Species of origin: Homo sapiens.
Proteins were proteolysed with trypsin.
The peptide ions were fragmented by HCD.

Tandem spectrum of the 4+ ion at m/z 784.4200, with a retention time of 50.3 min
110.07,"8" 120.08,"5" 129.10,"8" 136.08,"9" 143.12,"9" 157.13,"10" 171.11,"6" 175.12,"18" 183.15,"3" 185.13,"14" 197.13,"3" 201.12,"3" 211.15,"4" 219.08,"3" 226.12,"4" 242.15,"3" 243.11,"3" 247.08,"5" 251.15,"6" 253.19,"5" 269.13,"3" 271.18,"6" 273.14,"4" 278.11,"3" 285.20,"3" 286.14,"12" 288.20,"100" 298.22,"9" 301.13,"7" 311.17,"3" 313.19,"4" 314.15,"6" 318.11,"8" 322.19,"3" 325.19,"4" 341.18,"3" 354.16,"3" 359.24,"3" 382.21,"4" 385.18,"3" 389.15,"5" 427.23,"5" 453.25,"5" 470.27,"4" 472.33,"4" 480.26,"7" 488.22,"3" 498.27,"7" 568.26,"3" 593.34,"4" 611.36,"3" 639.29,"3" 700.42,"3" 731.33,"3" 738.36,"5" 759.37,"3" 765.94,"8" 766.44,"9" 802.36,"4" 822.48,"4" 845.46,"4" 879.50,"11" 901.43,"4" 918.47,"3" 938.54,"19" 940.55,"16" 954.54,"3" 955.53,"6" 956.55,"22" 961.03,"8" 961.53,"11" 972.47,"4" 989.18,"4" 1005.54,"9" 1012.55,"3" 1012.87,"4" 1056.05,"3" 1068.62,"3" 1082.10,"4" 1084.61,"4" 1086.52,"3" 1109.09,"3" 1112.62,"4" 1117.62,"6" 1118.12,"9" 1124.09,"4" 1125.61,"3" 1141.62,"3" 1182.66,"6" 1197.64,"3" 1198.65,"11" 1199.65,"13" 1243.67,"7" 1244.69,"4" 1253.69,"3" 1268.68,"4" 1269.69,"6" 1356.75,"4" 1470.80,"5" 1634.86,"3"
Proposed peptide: VADMALHYANKYNIMLVRLNSKWDLR [confident, 99%]
Mods: none | Calculated mass: 3133.6318 Da | Intensity explained: 44% | Cleavages seen: 17 of 25
Peak annotations: 110.07 = H immonium, 136.08 = Y immonium, 143.12 = a2, 171.11 = b2, 175.12 = y1, 271.18 = y2-17, 286.14 = b3, 288.20 = y2, 318.11 = ADM internal, 322.19 = ALH internal, 389.15 = ADMA internal, 488.22 = b5, 700.42 = y11^2, 738.36 = b7, 765.94 = y12^2, 766.44 = y12^2 iso1, 822.48 = y13^2, 845.46 = y20^3, 879.50 = y14^2, 901.43 = b8, 918.47 = y7, 961.03 = y15^2, 961.53 = y15^2 iso1, 972.47 = b9, 1012.55 = y25^3, 1082.10 = y17^2, 1086.52 = b10, 1109.09 = b19^2, 1117.62 = y18^2, 1118.12 = y18^2 iso1